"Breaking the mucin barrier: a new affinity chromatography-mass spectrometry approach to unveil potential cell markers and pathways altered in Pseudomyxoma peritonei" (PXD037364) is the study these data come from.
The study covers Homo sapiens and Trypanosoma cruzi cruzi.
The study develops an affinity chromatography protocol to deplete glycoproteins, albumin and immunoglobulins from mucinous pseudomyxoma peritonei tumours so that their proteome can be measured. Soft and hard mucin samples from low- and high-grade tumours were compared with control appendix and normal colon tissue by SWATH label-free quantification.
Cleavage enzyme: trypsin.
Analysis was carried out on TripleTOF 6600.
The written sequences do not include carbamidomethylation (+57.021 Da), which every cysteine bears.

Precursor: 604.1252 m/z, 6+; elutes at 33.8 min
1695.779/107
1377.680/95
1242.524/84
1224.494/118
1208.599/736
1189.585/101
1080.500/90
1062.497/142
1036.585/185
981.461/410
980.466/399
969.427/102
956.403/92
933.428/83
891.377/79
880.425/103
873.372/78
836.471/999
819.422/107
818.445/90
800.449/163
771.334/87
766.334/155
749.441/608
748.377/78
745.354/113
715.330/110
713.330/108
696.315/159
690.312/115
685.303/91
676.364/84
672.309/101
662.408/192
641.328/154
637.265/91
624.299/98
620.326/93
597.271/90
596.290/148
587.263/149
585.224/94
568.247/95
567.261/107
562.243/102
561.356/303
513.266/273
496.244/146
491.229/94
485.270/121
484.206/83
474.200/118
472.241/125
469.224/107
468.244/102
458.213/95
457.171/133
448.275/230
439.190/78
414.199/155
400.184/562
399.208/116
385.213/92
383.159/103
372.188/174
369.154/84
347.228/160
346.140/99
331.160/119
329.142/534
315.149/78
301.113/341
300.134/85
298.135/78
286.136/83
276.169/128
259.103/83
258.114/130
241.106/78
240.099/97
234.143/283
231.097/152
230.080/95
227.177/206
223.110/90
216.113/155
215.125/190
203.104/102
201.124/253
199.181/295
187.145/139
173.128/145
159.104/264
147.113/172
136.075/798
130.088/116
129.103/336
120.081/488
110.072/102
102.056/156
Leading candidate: VDNALQSGNSQESVTEQDSKDSTYSLSSTLTLSK
Estimated probability: 90%
Modified residues: none | Monoisotopic mass: 3618.7021 Da | Precursor error: +1.5 ppm | Matched intensity: 43% | Observed mass: 3618.708 Da
Annotation:
imm E	102.06
y1-H2O	129.10
y1-NH3	130.09
imm Y	136.08
y1	147.11
y2	234.14
internal-SGN	259.10
internal-DNA	301.11
b3	329.14
internal-DSK	331.16
y3	347.23
a4	372.19
b4-NH3	383.16
b4	400.18
internal-DNAL	414.20
y4	448.28
a5	485.27
b5-NH3	496.24
b5	513.27
y5	561.36
b6-NH3	624.30
b6	641.33
y6	662.41
y7	749.44
y8-H2O	818.45
y8	836.47
b10-NH3	969.43
y10	1036.59